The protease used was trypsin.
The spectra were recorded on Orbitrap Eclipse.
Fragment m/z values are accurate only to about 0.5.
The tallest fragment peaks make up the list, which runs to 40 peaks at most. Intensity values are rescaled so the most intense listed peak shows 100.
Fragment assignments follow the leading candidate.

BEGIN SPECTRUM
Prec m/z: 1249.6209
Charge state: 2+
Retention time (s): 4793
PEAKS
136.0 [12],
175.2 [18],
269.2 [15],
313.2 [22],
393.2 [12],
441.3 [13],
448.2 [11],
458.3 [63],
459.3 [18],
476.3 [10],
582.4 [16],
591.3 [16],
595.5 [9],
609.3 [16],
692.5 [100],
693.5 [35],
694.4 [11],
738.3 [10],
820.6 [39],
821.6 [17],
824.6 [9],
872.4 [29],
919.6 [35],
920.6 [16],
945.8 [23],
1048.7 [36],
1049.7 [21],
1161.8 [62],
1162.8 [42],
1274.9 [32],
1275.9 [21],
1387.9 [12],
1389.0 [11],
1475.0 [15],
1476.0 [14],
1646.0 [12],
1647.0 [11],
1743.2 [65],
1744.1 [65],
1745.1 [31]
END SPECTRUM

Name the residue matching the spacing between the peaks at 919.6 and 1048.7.
The step is 129.1; glutamate (E) has residue mass 129.0 and matches it.

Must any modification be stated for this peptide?
No, none to report.

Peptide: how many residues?
It has 22 residues.

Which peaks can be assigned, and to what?
imm. Y (136.0), y1 (175.2), b3-H2O (313.2), y4-NH3 (441.3), y4 (458.3), y4 13C (459.3), b4-H2O (476.3), b5-H2O (591.3), y5 (595.5), b5 (609.3), y6 (692.5), y6 13C (693.5), b6-H2O or y13++ (738.3), y7 (820.6), y7 13C (821.6), y16++ (872.4), y8 (919.6), y8 13C (920.6), y17++ (945.8), y9 (1048.7), y9 13C (1049.7), y10 (1161.8), y10 13C (1162.8), y11 (1274.9), y11 13C (1275.9), y12 (1387.9), y12 13C (1389.0), y13 (1475.0), y13 13C (1476.0), y15 (1646.0), y15 13C (1647.0), y16 (1743.2), y16 13C (1744.1)

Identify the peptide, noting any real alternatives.
ESNYDFPGNSLILEVQPHPSVR
How sure: confident